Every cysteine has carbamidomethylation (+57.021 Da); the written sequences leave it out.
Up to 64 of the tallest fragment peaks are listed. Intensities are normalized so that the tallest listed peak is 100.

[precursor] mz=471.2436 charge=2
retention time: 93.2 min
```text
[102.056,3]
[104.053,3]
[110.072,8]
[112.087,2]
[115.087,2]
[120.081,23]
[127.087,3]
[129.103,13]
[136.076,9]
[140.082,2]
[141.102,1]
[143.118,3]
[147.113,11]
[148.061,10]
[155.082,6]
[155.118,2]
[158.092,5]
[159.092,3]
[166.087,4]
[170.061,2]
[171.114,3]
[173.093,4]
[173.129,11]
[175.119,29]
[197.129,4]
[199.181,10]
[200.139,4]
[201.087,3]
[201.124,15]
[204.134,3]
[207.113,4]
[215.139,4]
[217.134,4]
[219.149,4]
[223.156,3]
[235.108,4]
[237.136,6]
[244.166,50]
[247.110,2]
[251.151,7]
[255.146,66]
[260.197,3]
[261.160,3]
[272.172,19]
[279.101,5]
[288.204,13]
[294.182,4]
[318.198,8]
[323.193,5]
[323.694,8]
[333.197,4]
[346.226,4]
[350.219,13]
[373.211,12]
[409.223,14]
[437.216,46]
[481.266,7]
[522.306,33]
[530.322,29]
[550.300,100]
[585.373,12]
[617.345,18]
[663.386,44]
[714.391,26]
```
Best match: AEVHLLME
Conf.: 90%
Error: +4.1 ppm; Intensity explained: 37%; Protein: Rhoptry kinase family protein ROP40 (Incomplete catalytic triad) (TGRH88_015830, A0A7J6KD78); Protein's organism: Toxoplasma gondii; Precursor neutral mass: 940.473 Da
Assignments: E immonium 102.056 | M immonium 104.053 | H immonium 110.072 | y1 148.061 | a2 173.093 | b2 201.087 | y2 279.101 | b6-H2O++ 323.193 | int VHL 350.219 | a4 409.223 | b4 437.216 | a5 522.306 | b5 550.300 | b6 663.386

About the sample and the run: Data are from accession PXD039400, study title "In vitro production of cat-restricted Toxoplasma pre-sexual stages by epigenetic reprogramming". Species listed for the study: Homo sapiens and Toxoplasma gondii RH. The sample: strain: RH AP2XII-1 mAID / AP2XI-2 mAID; material: infected human foreskin fibroblast cells; genotype: AP2XII-1 and AP2XI-2 conditional double knockdown (auxin-inducible degron); treatment: indole-3-acetic acid (AP2 depletion); time: 48 h; medium: DMEM with 10% fetal bovine serum. Protease for the digest: trypsin. MS instrument: Q Exactive HF.